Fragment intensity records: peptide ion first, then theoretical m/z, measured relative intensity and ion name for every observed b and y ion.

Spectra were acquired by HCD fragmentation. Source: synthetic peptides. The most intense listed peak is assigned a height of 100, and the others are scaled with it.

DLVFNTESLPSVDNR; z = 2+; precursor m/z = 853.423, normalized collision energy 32
175.119,"5" = y1; 229.118,"53" = b2; 289.162,"32" = y2; 328.187,"30" = b3; 404.189,"9" = y3;
475.255,"4" = b4; 503.257,"2" = y4; 589.298,"1" = b5; 590.289,"5" = y5; 687.342,"100" = y6;
690.346,"3" = b6; 800.426,"14" = y7; 887.458,"31" = y8; 1016.501,"20" = y9; 1117.548,"20" = y10;
1231.591,"22" = y11; 1378.660,"19" = y12; 1477.728,"2" = y13

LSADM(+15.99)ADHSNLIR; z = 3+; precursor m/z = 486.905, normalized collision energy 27
175.119,"4" = y1; 201.123,"13" = b2; 288.203,"1" = y2; 370.214,"3" = y6++; 427.728,"1" = y7++;
463.246,"3" = y8++; 515.330,"2" = y4; 536.764,"11" = y9++; 594.277,"19" = y10++; 602.362,"5" = y5;
629.796,"66" = y11++; 673.312,"100" = y12++; 739.421,"5" = y6; 854.448,"3" = y7; 925.485,"2" = y8

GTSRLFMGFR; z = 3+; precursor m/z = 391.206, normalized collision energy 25
159.076,"5" = b2; 175.119,"6" = y1; 255.628,"3" = y4++; 322.187,"3" = y2; 331.685,"2" = b6++;
379.209,"54" = y3; 402.210,"6" = b4; 463.755,"5" = y7++; 507.271,"100" = y8++; 510.249,"36" = y4;
515.294,"7" = b5; 557.795,"2" = y9++; 657.318,"6" = y5; 662.362,"15" = b6; 770.402,"2" = y6